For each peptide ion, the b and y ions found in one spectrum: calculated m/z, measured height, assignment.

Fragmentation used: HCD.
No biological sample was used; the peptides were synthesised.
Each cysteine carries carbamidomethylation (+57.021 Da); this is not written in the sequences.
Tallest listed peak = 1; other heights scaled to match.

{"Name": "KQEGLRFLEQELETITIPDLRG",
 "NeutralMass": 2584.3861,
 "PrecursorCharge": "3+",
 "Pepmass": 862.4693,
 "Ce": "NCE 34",
 "data": [
  {"productMz": 232.140, "h": 0.04, "assignment": "y2"},
  {"productMz": 257.161, "h": 0.05, "assignment": "b2"},
  {"productMz": 279.156, "h": 0.02, "assignment": "y5++"},
  {"productMz": 345.224, "h": 1.00, "assignment": "y3"},
  {"productMz": 386.203, "h": 0.03, "assignment": "b3"},
  {"productMz": 460.251, "h": 0.02, "assignment": "y4"},
  {"productMz": 486.785, "h": 0.02, "assignment": "b8++"},
  {"productMz": 551.306, "h": 0.08, "assignment": "b9++"},
  {"productMz": 557.304, "h": 0.50, "assignment": "y5"},
  {"productMz": 615.336, "h": 0.14, "assignment": "b10++"},
  {"productMz": 670.388, "h": 0.18, "assignment": "y6"},
  {"productMz": 679.857, "h": 0.39, "assignment": "b11++"},
  {"productMz": 712.410, "h": 0.03, "assignment": "b6"},
  {"productMz": 736.399, "h": 0.18, "assignment": "b12++"},
  {"productMz": 771.436, "h": 0.64, "assignment": "y7"},
  {"productMz": 800.920, "h": 0.15, "assignment": "b13++"},
  {"productMz": 851.444, "h": 0.12, "assignment": "b14++"},
  {"productMz": 859.478, "h": 0.02, "assignment": "b7"},
  {"productMz": 884.520, "h": 0.21, "assignment": "y8"},
  {"productMz": 907.986, "h": 0.04, "assignment": "b15++"},
  {"productMz": 958.510, "h": 0.02, "assignment": "b16++"},
  {"productMz": 972.562, "h": 0.05, "assignment": "b8"},
  {"productMz": 985.568, "h": 0.39, "assignment": "y9"},
  {"productMz": 1015.549, "h": 0.02, "assignment": "y17++"},
  {"productMz": 1100.602, "h": 0.04, "assignment": "y19++"},
  {"productMz": 1101.605, "h": 0.10, "assignment": "b9"},
  {"productMz": 1114.610, "h": 0.22, "assignment": "y10"},
  {"productMz": 1165.124, "h": 0.07, "assignment": "y20++"},
  {"productMz": 1227.694, "h": 0.06, "assignment": "y11"},
  {"productMz": 1229.153, "h": 0.04, "assignment": "y21++"},
  {"productMz": 1229.664, "h": 0.09, "assignment": "b10"},
  {"productMz": 1358.706, "h": 0.04, "assignment": "b11"}
]}

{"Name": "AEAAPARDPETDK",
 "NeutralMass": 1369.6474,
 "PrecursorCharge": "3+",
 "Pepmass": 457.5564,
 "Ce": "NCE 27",
 "data": [
  {"productMz": 147.113, "h": 0.03, "assignment": "y1"},
  {"productMz": 201.087, "h": 0.27, "assignment": "b2"},
  {"productMz": 262.140, "h": 0.03, "assignment": "y2"},
  {"productMz": 272.124, "h": 0.09, "assignment": "b3"},
  {"productMz": 343.161, "h": 0.02, "assignment": "b4"},
  {"productMz": 363.187, "h": 0.04, "assignment": "y3"},
  {"productMz": 440.220, "h": 0.04, "assignment": "b9++"},
  {"productMz": 514.754, "h": 0.49, "assignment": "y9++"},
  {"productMz": 550.273, "h": 0.19, "assignment": "y10++"},
  {"productMz": 585.791, "h": 1.00, "assignment": "y11++"},
  {"productMz": 589.283, "h": 0.18, "assignment": "y5"},
  {"productMz": 650.312, "h": 0.13, "assignment": "y12++"},
  {"productMz": 1028.501, "h": 0.02, "assignment": "y9"}
]}

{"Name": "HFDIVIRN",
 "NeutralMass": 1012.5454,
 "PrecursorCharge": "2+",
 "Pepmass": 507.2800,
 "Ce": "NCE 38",
 "data": [
  {"productMz": 133.061, "h": 0.02, "assignment": "y1"},
  {"productMz": 285.135, "h": 0.40, "assignment": "b2"},
  {"productMz": 400.162, "h": 0.11, "assignment": "b3"},
  {"productMz": 402.246, "h": 0.07, "assignment": "y3"},
  {"productMz": 501.314, "h": 0.23, "assignment": "y4"},
  {"productMz": 513.246, "h": 0.05, "assignment": "b4"},
  {"productMz": 614.398, "h": 0.59, "assignment": "y5"},
  {"productMz": 729.425, "h": 0.79, "assignment": "y6"},
  {"productMz": 876.494, "h": 1.00, "assignment": "y7"}
]}

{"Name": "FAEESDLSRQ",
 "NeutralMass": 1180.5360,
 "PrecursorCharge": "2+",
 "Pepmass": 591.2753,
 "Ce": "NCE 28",
 "data": [
  {"productMz": 147.076, "h": 0.11, "assignment": "y1"},
  {"productMz": 219.113, "h": 0.84, "assignment": "b2"},
  {"productMz": 303.178, "h": 0.11, "assignment": "y2"},
  {"productMz": 348.155, "h": 0.30, "assignment": "b3"},
  {"productMz": 353.180, "h": 0.04, "assignment": "y6++"},
  {"productMz": 390.210, "h": 0.35, "assignment": "y3"},
  {"productMz": 417.701, "h": 0.01, "assignment": "y7++"},
  {"productMz": 477.198, "h": 0.10, "assignment": "b4"},
  {"productMz": 482.223, "h": 0.07, "assignment": "y8++"},
  {"productMz": 503.294, "h": 0.29, "assignment": "y4"},
  {"productMz": 517.741, "h": 0.03, "assignment": "y9++"},
  {"productMz": 518.241, "h": 0.04, "assignment": "b9++"},
  {"productMz": 618.321, "h": 0.32, "assignment": "y5"},
  {"productMz": 679.257, "h": 0.06, "assignment": "b6"},
  {"productMz": 705.353, "h": 0.89, "assignment": "y6"},
  {"productMz": 834.395, "h": 0.75, "assignment": "y7"},
  {"productMz": 963.438, "h": 1.00, "assignment": "y8"},
  {"productMz": 1034.475, "h": 0.35, "assignment": "y9"},
  {"productMz": 1035.474, "h": 0.25, "assignment": "b9"}
]}

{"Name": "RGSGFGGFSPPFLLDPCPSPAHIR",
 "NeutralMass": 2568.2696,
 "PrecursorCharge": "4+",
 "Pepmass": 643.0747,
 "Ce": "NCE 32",
 "data": [
  {"productMz": 175.119, "h": 0.09, "assignment": "y1"},
  {"productMz": 213.135, "h": 0.01, "assignment": "y3++"},
  {"productMz": 281.640, "h": 0.05, "assignment": "b6++"},
  {"productMz": 288.203, "h": 0.04, "assignment": "y2"},
  {"productMz": 297.180, "h": 0.18, "assignment": "y5++"},
  {"productMz": 310.151, "h": 0.05, "assignment": "b7++"},
  {"productMz": 340.696, "h": 0.03, "assignment": "y6++"},
  {"productMz": 383.685, "h": 0.03, "assignment": "b8++"},
  {"productMz": 389.222, "h": 0.23, "assignment": "y7++"},
  {"productMz": 425.262, "h": 0.05, "assignment": "y3"},
  {"productMz": 427.201, "h": 0.15, "assignment": "b9++"},
  {"productMz": 469.237, "h": 0.05, "assignment": "y8++"},
  {"productMz": 475.728, "h": 0.08, "assignment": "b10++"},
  {"productMz": 496.299, "h": 0.04, "assignment": "y4"},
  {"productMz": 505.252, "h": 0.08, "assignment": "b5"},
  {"productMz": 517.764, "h": 0.41, "assignment": "y9++"},
  {"productMz": 524.254, "h": 0.04, "assignment": "b11++"},
  {"productMz": 540.617, "h": 0.02, "assignment": "y14+++"},
  {"productMz": 562.273, "h": 0.12, "assignment": "b6"},
  {"productMz": 572.968, "h": 0.14, "assignment": "y15+++"},
  {"productMz": 575.277, "h": 0.08, "assignment": "y10++"},
  {"productMz": 593.352, "h": 0.61, "assignment": "y5"},
  {"productMz": 597.788, "h": 0.02, "assignment": "b12++"},
  {"productMz": 619.295, "h": 0.57, "assignment": "b7"},
  {"productMz": 631.819, "h": 0.05, "assignment": "y11++"},
  {"productMz": 654.330, "h": 0.02, "assignment": "b13++"},
  {"productMz": 680.384, "h": 0.13, "assignment": "y6"},
  {"productMz": 688.361, "h": 0.05, "assignment": "y12++"},
  {"productMz": 761.895, "h": 0.04, "assignment": "y13++"},
  {"productMz": 766.363, "h": 0.39, "assignment": "b8"},
  {"productMz": 777.437, "h": 1.00, "assignment": "y7"},
  {"productMz": 810.422, "h": 0.25, "assignment": "y14++"},
  {"productMz": 853.395, "h": 0.82, "assignment": "b9"},
  {"productMz": 858.948, "h": 0.37, "assignment": "y15++"},
  {"productMz": 902.464, "h": 0.02, "assignment": "y16++"},
  {"productMz": 937.467, "h": 0.05, "assignment": "y8"},
  {"productMz": 1034.520, "h": 0.55, "assignment": "y9"},
  {"productMz": 1149.547, "h": 0.10, "assignment": "y10"},
  {"productMz": 1194.569, "h": 0.03, "assignment": "b12"},
  {"productMz": 1262.631, "h": 0.05, "assignment": "y11"},
  {"productMz": 1375.715, "h": 0.02, "assignment": "y12"}
]}

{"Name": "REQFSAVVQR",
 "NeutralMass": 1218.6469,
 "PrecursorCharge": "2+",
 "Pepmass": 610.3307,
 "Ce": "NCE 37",
 "data": [
  {"productMz": 175.119, "h": 1.00, "assignment": "y1"},
  {"productMz": 286.151, "h": 0.41, "assignment": "b2"},
  {"productMz": 303.178, "h": 0.12, "assignment": "y2"},
  {"productMz": 402.246, "h": 0.12, "assignment": "y3"},
  {"productMz": 501.314, "h": 0.06, "assignment": "y4"},
  {"productMz": 572.352, "h": 0.12, "assignment": "y5"},
  {"productMz": 648.310, "h": 0.06, "assignment": "b5"},
  {"productMz": 659.383, "h": 0.24, "assignment": "y6"},
  {"productMz": 719.347, "h": 0.47, "assignment": "b6"},
  {"productMz": 806.452, "h": 0.18, "assignment": "y7"},
  {"productMz": 818.416, "h": 0.47, "assignment": "b7"},
  {"productMz": 917.484, "h": 0.29, "assignment": "b8"},
  {"productMz": 934.510, "h": 0.29, "assignment": "y8"},
  {"productMz": 1045.542, "h": 0.18, "assignment": "b9"},
  {"productMz": 1063.553, "h": 0.29, "assignment": "y9"}
]}

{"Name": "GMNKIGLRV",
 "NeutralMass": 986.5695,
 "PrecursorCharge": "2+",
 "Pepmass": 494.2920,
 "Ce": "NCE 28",
 "data": [
  {"productMz": 118.086, "h": 0.29, "assignment": "y1"},
  {"productMz": 189.069, "h": 0.28, "assignment": "b2"},
  {"productMz": 274.187, "h": 1.00, "assignment": "y2"},
  {"productMz": 303.112, "h": 0.10, "assignment": "b3"},
  {"productMz": 343.240, "h": 0.08, "assignment": "y6++"},
  {"productMz": 387.271, "h": 0.07, "assignment": "y3"},
  {"productMz": 400.261, "h": 0.39, "assignment": "y7++"},
  {"productMz": 431.207, "h": 0.09, "assignment": "b4"},
  {"productMz": 435.753, "h": 0.50, "assignment": "b8++"},
  {"productMz": 444.293, "h": 0.90, "assignment": "y4"},
  {"productMz": 465.781, "h": 0.13, "assignment": "y8++"},
  {"productMz": 544.291, "h": 0.24, "assignment": "b5"},
  {"productMz": 557.377, "h": 1.00, "assignment": "y5"},
  {"productMz": 601.313, "h": 0.03, "assignment": "b6"},
  {"productMz": 685.472, "h": 0.46, "assignment": "y6"},
  {"productMz": 714.397, "h": 0.02, "assignment": "b7"},
  {"productMz": 799.515, "h": 0.60, "assignment": "y7"},
  {"productMz": 870.498, "h": 0.04, "assignment": "b8"},
  {"productMz": 930.555, "h": 0.03, "assignment": "y8"}
]}